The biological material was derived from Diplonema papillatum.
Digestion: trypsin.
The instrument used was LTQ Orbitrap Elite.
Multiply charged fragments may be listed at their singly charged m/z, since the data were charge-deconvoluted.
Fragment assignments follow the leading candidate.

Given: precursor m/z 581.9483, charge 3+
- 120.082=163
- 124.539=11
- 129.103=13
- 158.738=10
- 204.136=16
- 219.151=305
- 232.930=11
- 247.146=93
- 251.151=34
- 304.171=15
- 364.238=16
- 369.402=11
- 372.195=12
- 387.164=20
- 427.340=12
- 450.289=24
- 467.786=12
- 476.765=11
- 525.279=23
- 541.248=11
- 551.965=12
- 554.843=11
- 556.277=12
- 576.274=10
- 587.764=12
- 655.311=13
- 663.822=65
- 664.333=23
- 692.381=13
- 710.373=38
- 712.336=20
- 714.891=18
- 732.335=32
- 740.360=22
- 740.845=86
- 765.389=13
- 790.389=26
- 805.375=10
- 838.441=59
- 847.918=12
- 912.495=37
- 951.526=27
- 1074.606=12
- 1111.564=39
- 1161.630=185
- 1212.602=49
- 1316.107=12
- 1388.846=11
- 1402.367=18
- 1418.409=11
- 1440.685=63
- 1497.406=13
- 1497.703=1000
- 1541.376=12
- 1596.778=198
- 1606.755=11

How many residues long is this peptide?
It has 14 residues.

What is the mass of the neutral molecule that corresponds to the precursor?
Using (m/z − 1.00728) × 3, the mass is 1742.823 Da.

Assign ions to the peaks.
y3 (450.289) | y5 (710.373) | y6 (838.441) | y7 (951.526) | y8 (1111.564) | y8^2 (556.277) | y9 (1212.602) | y10^2 (663.822) | y11 (1440.685) | y12 (1497.703) | y13 (1596.778) | b2 (247.146) | b3 (304.171) | y10-NH3^2 (655.311) | y11-NH3^2 (712.336) | y12-H2O^2 (740.360) | y12-NH3^2 (740.845) | y13-NH3^2 (790.389) | a2 (219.151) | parent-NH3^3 (576.274) | GNNT internal (387.164) | immonium F (120.082)

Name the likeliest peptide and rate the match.
* FVGNNTC(cam)IQEMFKR	high

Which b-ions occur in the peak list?
b2 and b3.

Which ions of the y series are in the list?
y3, y5, y6, y7, y8, y9, y10, y11, y12 and y13.